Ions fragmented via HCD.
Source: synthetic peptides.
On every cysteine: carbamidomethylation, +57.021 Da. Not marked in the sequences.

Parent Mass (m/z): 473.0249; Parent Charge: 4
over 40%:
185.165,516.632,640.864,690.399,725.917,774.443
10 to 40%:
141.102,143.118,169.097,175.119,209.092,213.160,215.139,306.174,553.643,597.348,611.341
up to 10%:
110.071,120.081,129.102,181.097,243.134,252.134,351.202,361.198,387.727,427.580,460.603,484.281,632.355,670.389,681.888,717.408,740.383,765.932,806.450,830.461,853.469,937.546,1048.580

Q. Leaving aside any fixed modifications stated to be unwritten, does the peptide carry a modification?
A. Negative.

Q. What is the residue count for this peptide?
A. Number of residues: 16.

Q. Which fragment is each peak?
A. 175.119 -> y1 +R; 361.198 -> y2 +W; 611.341 -> y4 +HL; 306.174 -> y4 2+; 740.383 -> y5 +E; 853.469 -> y6 +L; 597.348 -> y9 2+ +ARL; 640.864 -> y10 2+ +S; 427.580 -> y10 3+; 690.399 -> y11 2+ +V; 460.603 -> y11 3+; 725.917 -> y12 2+ +A; 484.281 -> y12 3+; 774.443 -> y13 2+ +P; 516.632 -> y13 3+; 387.727 -> y13 4+; 213.160 -> b2 +VL; 632.355 -> y10-NH3 2+; 681.888 -> y11-NH3 2+; 717.408 -> y12-NH3 2+; 765.932 -> y13-NH3 2+; 185.165 -> a2; 141.102 -> internal PA-CO; 169.097 -> internal PA; 215.139 -> internal LE-CO; 243.134 -> internal LE; 110.071 -> H immonium

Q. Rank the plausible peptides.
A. VLEPAVSARLLEHLWR
How sure: 99%